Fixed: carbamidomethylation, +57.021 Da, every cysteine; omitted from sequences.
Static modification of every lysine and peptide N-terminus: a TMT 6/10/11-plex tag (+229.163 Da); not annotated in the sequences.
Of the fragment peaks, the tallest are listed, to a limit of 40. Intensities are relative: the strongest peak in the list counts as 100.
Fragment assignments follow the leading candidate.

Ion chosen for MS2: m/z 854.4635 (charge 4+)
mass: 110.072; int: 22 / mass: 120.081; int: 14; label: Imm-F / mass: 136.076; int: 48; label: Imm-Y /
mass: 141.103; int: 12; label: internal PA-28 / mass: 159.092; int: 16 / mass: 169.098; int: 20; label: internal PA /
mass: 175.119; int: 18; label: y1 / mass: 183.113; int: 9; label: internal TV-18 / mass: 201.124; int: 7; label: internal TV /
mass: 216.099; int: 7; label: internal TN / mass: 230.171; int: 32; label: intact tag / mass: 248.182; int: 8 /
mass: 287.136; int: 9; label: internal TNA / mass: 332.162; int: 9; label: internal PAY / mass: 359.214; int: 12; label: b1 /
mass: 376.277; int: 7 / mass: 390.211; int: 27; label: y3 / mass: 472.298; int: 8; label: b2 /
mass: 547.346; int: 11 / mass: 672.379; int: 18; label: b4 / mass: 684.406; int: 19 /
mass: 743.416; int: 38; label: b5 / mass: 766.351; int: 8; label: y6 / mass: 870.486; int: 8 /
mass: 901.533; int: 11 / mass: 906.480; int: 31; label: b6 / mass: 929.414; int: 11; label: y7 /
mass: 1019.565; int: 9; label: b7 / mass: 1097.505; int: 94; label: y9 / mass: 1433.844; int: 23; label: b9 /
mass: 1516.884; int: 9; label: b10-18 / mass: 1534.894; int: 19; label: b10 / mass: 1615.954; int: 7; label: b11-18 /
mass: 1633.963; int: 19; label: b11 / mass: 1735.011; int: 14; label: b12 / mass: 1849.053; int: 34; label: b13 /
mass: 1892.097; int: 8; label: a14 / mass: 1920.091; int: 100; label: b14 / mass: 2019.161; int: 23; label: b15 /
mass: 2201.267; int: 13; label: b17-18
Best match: EIAEAYLGKTVTNAVVTVPAYFNDSQR
Conf.: very strong
Modifications: only the fixed ones; Formula: C148[13C]8H246N36[15N]2O47; Precursor error: +0.4 ppm; Explained intensity: 87%; Bond coverage: 18 of 26; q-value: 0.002; Protein: Heat shock cognate 71 kDa protein (HSPA8, P11142); Location: 129-155

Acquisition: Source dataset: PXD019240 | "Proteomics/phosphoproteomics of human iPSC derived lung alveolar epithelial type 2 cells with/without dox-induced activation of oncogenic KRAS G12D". Species sampled: Homo sapiens. Enzymatic digestion was performed using trypsin. The instrument used was Q Exactive HF-X. Note that fragments of known charge are reported as if singly charged.